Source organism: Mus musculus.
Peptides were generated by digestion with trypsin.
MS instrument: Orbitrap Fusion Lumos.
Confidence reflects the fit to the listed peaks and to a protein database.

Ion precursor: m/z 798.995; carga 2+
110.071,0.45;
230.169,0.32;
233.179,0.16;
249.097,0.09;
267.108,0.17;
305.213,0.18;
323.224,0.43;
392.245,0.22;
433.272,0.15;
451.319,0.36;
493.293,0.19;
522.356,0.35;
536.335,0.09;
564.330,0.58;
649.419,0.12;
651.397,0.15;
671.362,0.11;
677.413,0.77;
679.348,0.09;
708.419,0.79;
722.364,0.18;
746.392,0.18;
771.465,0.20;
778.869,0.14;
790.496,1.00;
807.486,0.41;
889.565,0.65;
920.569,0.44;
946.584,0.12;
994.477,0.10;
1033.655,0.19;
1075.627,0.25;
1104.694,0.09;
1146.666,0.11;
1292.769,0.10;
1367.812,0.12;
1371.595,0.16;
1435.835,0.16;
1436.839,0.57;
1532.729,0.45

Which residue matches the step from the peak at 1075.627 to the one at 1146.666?
The distance between the peaks is 71.039, which fits the residue mass of alanine (A), 71.037.

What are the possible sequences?
- (tmtpro)-STAILVGEAK(tmtpro), very high, 99%

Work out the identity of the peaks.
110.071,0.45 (?);
230.169,0.32 (?);
233.179,0.16 (?);
249.097,0.09 (?);
267.108,0.17 (?);
305.213,0.18 (whole tag);
323.224,0.43 (?);
392.245,0.22 (b1);
433.272,0.15 (?);
451.319,0.36 (y1);
493.293,0.19 (b2);
522.356,0.35 (y2);
536.335,0.09 (a3);
564.330,0.58 (b3);
649.419,0.12 (a4);
651.397,0.15 (y3);
671.362,0.11 (?);
677.413,0.77 (b4);
679.348,0.09 (?);
708.419,0.79 (y4);
722.364,0.18 (?);
746.392,0.18 (?);
771.465,0.20 (?);
778.869,0.14 (?);
790.496,1.00 (b5);
807.486,0.41 (y5);
889.565,0.65 (b6);
920.569,0.44 (y6);
946.584,0.12 (b7);
994.477,0.10 (?);
1033.655,0.19 (y7);
1075.627,0.25 (b8);
1104.694,0.09 (y8);
1146.666,0.11 (b9);
1292.769,0.10 (?);
1367.812,0.12 (?);
1371.595,0.16 (?);
1435.835,0.16 (?);
1436.839,0.57 (?);
1532.729,0.45 (?)